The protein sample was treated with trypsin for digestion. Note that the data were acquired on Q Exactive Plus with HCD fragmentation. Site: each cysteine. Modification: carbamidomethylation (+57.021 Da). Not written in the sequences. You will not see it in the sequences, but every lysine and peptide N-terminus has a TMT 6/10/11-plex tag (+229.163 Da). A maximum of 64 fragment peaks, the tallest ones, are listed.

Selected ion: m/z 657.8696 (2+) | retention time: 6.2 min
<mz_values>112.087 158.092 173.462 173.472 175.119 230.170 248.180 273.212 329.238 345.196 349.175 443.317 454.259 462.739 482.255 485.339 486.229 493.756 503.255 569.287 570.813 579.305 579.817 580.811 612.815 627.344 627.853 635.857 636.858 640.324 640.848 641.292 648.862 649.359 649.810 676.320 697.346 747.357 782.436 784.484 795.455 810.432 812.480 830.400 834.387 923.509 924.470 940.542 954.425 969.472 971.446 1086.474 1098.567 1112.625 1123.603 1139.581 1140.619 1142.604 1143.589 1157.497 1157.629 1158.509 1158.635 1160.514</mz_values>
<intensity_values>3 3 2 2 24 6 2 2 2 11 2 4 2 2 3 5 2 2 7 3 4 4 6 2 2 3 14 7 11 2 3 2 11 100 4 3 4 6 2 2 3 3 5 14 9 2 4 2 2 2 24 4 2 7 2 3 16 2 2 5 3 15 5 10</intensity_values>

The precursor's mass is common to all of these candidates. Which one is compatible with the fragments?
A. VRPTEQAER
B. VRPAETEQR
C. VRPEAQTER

A (VRPTEQAER).

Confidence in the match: high
Peaks accounted for:
immonium R-NH3 112.087
y1-NH3 158.092
y1 175.119
cleaved tag 230.170
b1 329.238
b2 485.339
y4-NH3 486.229
y8++ 493.756
y4 503.255
b8++ 570.813
precursor-H2O++ 648.862
precursor-NH3++ 649.359
a5 784.484
b5-NH3 795.455
b5 812.480
y7 830.400
b6-NH3 923.509
b6 940.542
y8-NH3 969.472
a8 1112.625
b8-NH3 1123.603
b8 1140.619
Likely interfering peptide: DHSAGLNCGR, 2+, precursor 658.32. Ions: b2 482.255, b3 569.287, b4 640.324, y6 676.320, b5 697.346, y7 747.357, b6 810.432, y8 834.387, b7 924.470, y9 971.446